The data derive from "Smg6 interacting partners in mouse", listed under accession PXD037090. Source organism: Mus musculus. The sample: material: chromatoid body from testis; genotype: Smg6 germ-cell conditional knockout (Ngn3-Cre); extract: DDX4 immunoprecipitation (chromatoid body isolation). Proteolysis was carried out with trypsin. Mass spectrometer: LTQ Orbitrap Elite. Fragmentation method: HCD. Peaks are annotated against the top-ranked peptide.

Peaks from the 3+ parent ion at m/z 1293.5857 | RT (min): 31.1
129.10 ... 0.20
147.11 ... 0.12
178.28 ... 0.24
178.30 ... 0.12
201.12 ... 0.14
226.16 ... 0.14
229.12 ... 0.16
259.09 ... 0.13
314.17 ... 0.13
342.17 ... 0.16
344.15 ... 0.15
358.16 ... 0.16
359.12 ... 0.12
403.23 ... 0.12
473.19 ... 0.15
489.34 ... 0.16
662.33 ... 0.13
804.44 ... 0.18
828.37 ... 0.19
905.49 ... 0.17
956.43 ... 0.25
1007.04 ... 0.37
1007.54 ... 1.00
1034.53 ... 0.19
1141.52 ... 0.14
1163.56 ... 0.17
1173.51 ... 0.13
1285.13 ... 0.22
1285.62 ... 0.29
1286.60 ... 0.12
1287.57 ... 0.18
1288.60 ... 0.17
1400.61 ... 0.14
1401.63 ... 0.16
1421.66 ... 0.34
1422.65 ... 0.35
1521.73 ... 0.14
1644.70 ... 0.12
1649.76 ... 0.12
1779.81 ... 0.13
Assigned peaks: nothing assigned
Best hit: unidentified